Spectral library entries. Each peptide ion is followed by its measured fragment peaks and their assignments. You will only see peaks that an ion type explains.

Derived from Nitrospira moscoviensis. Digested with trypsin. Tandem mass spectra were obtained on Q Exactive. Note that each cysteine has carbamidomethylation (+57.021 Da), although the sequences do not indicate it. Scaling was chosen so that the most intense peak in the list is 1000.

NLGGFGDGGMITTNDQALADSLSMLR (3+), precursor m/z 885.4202
185.127 94 AL internal
200.103 70 QA internal
200.139 566 a2
216.096 68 TN internal
228.133 237 b2
230.076 120 ND internal
244.092 153 DQ internal
271.174 95 y2-NH3
288.201 145 y2
331.124 111 TND internal
342.175 113 b4
419.241 91 y3
432.169 116 TTND internal
489.246 144 b5
506.274 336 y4
619.362 129 y5
643.276 93 b7-H2O
706.384 395 y6
821.420 675 y7
888.367 93 b10-H2O
889.341 107 b10-NH3
892.453 1000 y8
1005.534 751 y9
1019.459 154 b11
1076.575 446 y10
1204.615 99 y11
1205.623 111 y11 isotope
1433.714 118 y13
Chance of being right: 99%

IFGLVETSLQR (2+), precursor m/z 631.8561
101.071 20 imm(Q)
120.080 818 imm(F)
143.117 76 GL-CO internal
158.091 31 y1-NH3
171.112 80 GL internal
175.118 290 y1
185.164 130 LV-CO internal
201.122 30 SL internal
205.097 120 FG internal
213.159 114 LV internal
229.117 49 VE internal
231.096 21 ET internal
233.164 1000 a2
242.149 25 LQ internal
261.159 429 b2
270.181 89 GLV internal
286.150 83 y2-NH3
290.186 37 a3
303.176 46 y2
318.180 949 b3
399.229 53 y3-NH3
403.267 146 a4
416.259 47 y3
417.249 55 FGLV internal
431.262 44 b4
486.263 22 y4-NH3
503.291 140 y4
586.328 27 y5-H2O
587.307 27 y5-NH3
604.339 380 y5
715.366 80 y6-H2O
716.357 46 y6-NH3
733.381 660 y6
814.435 25 y7-H2O
815.418 22 y7-NH3
832.448 774 y7
945.531 77 y8
985.521 37 y9-NH3
1002.552 841 y9
1149.620 167 y10
Chance of being right: 99%

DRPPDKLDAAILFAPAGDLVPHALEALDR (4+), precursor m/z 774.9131
226.116 65 PAG internal
229.117 47 LD internal
233.163 85 LF-CO internal
235.117 60 PH internal
255.106 142 b2-NH3
258.105 63 DAA internal
261.159 79 LF internal
272.134 197 b2
306.153 35 PHA internal
341.145 384 PAGD internal
403.225 38 y3
454.226 154 y8-NH3^2+
462.746 66 y8^2+
469.238 66 b8^2+
474.261 64 y4
504.752 41 b9^2+
511.271 114 y9^2+
540.274 43 b10^2+
540.779 50 b10^2+ isotope
553.296 100 PAGDLV internal
581.258 97 b5
596.818 110 b11^2+
603.305 45 y5
716.389 74 y6
770.405 43 precursor-H2O^4+
787.420 191 y7
822.448 71 b7
924.484 62 y8
932.466 74 b18^2+
937.466 105 b8
1021.534 1000 y9
1079.533 59 b10
1120.586 85 y10
1192.608 57 b11
1523.808 60 b14
1573.833 69 y15
Chance of being right: 99%